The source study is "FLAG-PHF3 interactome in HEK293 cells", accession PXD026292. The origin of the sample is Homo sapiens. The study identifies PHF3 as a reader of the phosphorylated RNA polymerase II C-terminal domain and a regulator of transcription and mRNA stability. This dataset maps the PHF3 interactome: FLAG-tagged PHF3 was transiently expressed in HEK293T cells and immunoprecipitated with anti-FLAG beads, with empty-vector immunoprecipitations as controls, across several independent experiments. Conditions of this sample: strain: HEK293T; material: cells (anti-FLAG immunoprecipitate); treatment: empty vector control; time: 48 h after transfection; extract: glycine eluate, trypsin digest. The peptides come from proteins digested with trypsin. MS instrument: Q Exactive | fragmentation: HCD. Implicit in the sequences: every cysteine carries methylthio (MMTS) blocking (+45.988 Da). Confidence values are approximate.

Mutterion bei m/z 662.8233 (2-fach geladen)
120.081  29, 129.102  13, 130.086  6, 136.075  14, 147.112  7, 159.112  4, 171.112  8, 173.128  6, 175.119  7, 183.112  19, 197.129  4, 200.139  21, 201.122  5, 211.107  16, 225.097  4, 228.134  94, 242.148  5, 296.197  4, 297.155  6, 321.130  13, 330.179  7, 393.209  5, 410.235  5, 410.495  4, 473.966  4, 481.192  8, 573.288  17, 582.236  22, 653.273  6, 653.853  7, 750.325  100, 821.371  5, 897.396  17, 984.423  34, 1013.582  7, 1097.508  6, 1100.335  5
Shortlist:
1. LNISFPATGCQK [0.99]
Monoisotopic mass: 1323.6315 Da
Mass error: +0.4 ppm
Bond coverage: 8 of 11
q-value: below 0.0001
Protein: Small ribosomal subunit protein eS6 (RPS6, P62753)
Taxon: Homo sapiens
Annotation: 120.081 [imm F]; 129.102 [y1-H2O]; 130.086 [y1-NH3]; 147.112 [y1]; 173.128 [internal-IS-CO]; 183.112 [internal-IS-H2O]; 200.139 [a2]; 201.122 [internal-IS]; 211.107 [b2-NH3]; 228.134 [b2]; 410.235 [b4-H2O]; 481.192 [y4]; 582.236 [y5]; 653.273 [y6]; 750.325 [y7]; 897.396 [y8]; 984.423 [y9]; 1097.508 [y10]